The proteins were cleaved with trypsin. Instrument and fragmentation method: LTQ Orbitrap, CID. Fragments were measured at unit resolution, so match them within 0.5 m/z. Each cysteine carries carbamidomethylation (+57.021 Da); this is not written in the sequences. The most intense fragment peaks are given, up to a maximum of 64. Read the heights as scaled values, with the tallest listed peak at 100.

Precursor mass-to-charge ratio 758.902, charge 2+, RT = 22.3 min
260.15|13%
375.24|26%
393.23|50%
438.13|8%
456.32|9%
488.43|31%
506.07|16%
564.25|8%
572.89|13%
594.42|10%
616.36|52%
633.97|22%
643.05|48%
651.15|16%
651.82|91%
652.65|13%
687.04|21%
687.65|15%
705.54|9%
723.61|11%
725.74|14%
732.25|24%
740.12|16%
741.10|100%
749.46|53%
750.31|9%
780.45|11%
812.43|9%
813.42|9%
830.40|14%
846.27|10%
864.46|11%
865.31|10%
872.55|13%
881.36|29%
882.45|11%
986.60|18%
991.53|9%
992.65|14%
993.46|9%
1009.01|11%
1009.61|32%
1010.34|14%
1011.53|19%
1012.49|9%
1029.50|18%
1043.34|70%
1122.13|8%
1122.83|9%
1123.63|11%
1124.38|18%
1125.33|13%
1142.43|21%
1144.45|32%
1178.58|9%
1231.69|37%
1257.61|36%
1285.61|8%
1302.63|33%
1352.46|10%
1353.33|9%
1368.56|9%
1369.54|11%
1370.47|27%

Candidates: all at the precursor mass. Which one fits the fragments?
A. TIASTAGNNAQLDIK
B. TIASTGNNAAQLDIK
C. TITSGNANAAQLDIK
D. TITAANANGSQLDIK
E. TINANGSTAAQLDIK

B (TIASTGNNAAQLDIK). b and y ion matches: 16 for A, 18 for B, 13 for C, 12 for D and 13 for E.

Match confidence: 99%
Labelled peaks: 260.15 -> y2, 375.24 -> y3, 488.43 -> y4, 616.36 -> y5, 687.65 -> y6, 872.55 -> y8, 986.60 -> y9, 1043.34 -> y10, 1144.45 -> y11, 572.89 -> y11 2+, 1231.69 -> y12, 1302.63 -> y13, 651.82 -> y13 2+, 830.40 -> b9, 1029.50 -> b11, 1142.43 -> b12, 1257.61 -> b13, 1285.61 -> y13-NH3, 456.32 -> b5-H2O, 812.43 -> b9-H2O, 813.42 -> b9-NH3, 1011.53 -> b11-H2O, 749.46 -> precursor-H2O 2+